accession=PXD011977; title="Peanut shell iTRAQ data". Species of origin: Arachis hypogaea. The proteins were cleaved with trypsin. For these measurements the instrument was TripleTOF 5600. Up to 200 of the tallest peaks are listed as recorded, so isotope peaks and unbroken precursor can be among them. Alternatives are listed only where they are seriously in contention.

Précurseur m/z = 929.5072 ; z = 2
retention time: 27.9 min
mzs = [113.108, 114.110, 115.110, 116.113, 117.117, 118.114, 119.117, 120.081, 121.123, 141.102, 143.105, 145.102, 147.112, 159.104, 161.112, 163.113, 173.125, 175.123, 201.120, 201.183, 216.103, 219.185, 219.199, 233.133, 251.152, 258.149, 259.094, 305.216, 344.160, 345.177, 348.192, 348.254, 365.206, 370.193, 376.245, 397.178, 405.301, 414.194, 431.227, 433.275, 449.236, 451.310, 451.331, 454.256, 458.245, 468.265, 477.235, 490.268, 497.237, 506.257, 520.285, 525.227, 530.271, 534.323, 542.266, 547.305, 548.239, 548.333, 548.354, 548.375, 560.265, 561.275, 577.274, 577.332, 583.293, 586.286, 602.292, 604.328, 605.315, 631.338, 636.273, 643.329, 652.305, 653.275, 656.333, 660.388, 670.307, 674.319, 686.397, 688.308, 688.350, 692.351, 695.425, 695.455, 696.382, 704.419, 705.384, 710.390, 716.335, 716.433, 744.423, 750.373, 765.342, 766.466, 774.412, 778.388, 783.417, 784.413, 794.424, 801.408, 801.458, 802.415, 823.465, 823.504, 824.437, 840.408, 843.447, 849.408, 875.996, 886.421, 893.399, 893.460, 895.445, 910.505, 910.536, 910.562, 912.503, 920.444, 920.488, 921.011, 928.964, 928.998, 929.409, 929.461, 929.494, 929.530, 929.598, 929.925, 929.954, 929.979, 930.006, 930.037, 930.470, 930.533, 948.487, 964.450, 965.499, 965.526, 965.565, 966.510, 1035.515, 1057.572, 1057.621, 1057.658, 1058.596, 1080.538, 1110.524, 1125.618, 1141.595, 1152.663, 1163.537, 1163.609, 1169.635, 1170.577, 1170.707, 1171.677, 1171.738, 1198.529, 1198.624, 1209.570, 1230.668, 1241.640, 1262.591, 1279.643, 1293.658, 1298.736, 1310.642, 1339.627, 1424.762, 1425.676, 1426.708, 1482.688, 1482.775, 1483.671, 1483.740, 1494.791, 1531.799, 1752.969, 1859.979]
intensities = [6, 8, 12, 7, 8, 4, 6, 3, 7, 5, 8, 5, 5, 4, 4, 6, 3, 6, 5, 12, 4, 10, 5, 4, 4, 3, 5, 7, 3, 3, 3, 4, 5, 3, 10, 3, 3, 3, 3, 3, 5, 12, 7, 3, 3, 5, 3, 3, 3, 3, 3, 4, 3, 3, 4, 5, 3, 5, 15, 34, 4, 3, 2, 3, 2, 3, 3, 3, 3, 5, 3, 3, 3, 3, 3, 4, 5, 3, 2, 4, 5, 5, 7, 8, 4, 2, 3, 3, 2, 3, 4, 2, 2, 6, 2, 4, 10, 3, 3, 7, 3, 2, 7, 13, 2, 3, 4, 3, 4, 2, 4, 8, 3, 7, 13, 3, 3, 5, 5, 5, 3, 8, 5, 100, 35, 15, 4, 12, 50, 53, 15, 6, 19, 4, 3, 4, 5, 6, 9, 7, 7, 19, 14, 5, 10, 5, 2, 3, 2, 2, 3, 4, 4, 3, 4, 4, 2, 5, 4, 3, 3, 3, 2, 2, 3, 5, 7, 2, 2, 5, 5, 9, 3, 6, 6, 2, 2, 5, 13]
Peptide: SLGSSQQIFSGAFPK[iTRAQ8plex], very high, 99%
Modifications: an iTRAQ 8-plex tag on K15
Elemental formula: C77[13C]7H132N21[15N]O25
Precursor mass error: +3.2 ppm
Explained intensity: 19%
Bonds covered: 11 of 14
Protein match: Alpha-mannosidase (Ahy_B08g089041, A0A444XWI3)
Protein's organism: Arachis hypogaea
Precursor neutral mass: 1857.000 Da
Fragment ions: 451.310 (y1 +K[iTRAQ8plex]), 548.375 (y2 +P), 695.425 (y3 +F), 766.466 (y4 +A), 823.504 (y5 +G), 910.536 (y6 +S), 1298.736 (y9 +QIF), 201.120 (b2 +SL), 258.149 (b3 +G), 345.177 (b4 +S), 560.265 (b6 +SQ), 801.408 (b8 +QI), 948.487 (b9 +F), 1035.515 (b10 +S), 1310.642 (b13 +GAF), 1152.663 (y8-H2O), 577.332 (y8-NH3 2+), 705.384 (y10-NH3 2+), 1752.969 (y14-H2O), 414.194 (b5-H2O), 542.266 (b6-H2O), 670.307 (b7-H2O), 173.125 (a2), 920.488 (precursor-H2O 2+), 348.192 (int. IFS), 113.108 (reporter ion), 114.110 (reporter ion), 115.110 (reporter ion), 116.113 (reporter ion), 117.117 (reporter ion), 118.114 (reporter ion), 119.117 (reporter ion), 802.415 (b8 M+1)